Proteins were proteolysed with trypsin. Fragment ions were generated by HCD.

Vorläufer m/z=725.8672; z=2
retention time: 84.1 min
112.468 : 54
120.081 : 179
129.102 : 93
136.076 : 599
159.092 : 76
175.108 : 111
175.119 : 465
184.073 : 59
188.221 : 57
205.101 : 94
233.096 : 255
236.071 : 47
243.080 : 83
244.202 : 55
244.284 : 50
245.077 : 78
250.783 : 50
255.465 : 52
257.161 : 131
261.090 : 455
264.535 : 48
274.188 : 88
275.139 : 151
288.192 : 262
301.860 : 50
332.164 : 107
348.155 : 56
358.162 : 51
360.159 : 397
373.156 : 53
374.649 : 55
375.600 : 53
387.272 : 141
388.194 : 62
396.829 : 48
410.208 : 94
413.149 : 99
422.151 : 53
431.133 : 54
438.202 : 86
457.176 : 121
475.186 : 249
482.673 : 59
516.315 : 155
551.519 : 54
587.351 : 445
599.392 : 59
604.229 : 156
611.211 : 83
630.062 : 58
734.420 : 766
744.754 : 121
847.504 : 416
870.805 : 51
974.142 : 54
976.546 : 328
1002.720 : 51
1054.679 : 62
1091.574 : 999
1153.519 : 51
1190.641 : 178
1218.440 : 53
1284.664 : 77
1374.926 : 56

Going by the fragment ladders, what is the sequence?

The precursor ion at m/z 725.8672 carries charge 2+, so its neutral mass is 1449.720 Da.

Here is the y series, read from the C-terminus and starting from water plus a proton (19.018):
y1 175.119: +156.101 = R
y2 274.188: +99.069 = V
y3 387.272: +113.084 = L/I
y4 516.315: +129.043 = E
y5 587.351: +71.036 = A
y6 734.420: +147.069 = F
y7 847.504: +113.084 = L/I
y8 976.546: +129.042 = E
y9 1091.574: +115.028 = D
y10 1190.641: +99.067 = V
What is left from the last y ion to MH+: 260.09 = a mass that would fit E + M

b ladder as read from the N-terminus, with a proton (1.007) as the base:
b2 261.090: +260.083 = a mass that would fit E + M
b3 360.159: +99.069 = V
b4 475.186: +115.027 = D
b5 604.229: +129.043 = E

The steps fix [260.083 Da]VDELFAELVR, where a mass stands for residues that they leave open. L stands for leucine or isoleucine, which have the same mass.

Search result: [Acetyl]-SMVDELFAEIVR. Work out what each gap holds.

[Acetyl]-SM accounts for the 260.083 gap (calc. 260.083).
Total: 1449.717 Da calculated, 1449.720 Da from the precursor.

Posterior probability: 99%
Peak annotations: imm(F) 120.081, y1 175.119, a2 233.096, b2-H2O 243.080, DE internal 245.077, y2-NH3 257.161, b2 261.090, y2 274.188, a3 332.164, FAE internal 348.155, DEL internal 358.162, b3 360.159, y3 387.272, b4-H2O 457.176, b4 475.186, y4 516.315, y5 587.351, b5 604.229, y6 734.420, y7 847.504, y8 976.546, y9 1091.574, y10 1190.641